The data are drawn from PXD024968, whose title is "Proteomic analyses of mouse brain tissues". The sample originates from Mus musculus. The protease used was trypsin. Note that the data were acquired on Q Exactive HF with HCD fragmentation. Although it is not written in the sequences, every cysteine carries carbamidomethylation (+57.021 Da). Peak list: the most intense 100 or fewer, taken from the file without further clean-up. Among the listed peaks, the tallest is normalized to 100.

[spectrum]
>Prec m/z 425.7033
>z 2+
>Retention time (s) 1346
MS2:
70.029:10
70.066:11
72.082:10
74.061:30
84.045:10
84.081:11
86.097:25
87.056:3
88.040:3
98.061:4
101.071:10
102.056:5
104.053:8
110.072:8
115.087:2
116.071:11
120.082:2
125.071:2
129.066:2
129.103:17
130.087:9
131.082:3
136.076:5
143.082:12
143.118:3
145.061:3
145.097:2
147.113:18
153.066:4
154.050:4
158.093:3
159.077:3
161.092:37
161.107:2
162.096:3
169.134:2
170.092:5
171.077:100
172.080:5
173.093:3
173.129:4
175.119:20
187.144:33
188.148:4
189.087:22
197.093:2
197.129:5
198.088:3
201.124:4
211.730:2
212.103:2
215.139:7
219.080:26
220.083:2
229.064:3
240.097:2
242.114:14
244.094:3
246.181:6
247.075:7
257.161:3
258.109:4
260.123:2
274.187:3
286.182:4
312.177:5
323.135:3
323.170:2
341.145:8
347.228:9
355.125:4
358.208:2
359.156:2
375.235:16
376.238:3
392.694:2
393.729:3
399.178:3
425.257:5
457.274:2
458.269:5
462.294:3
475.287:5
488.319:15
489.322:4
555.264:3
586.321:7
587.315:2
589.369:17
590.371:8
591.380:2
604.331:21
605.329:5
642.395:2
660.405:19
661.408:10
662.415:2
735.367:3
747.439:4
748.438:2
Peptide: N(+0.98)MEQTVK (confidence 0.95)
Modifications: deamidation on N1 | Calculated mass: 849.3902 Da | Precursor error: +2.1 ppm | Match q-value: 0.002 | Measured neutral mass: 849.392 Da
Assignments:
mz,ion
147.11,y1
246.18,y2
347.23,y3
475.29,y4
604.33,y5
735.37,y6
247.08,b2
129.10,y1-H2O
130.09,y1-NH3
457.27,y4-H2O
586.32,y5-H2O
229.06,b2-H2O
88.04,a1
219.08,a2
72.08,imm. V
74.06,imm. T
84.05,imm. E-H2O
84.08,imm. K-NH3
101.07,imm. Q
102.06,imm. E
104.05,imm. M
220.08,a2 M+1
605.33,y5 M+1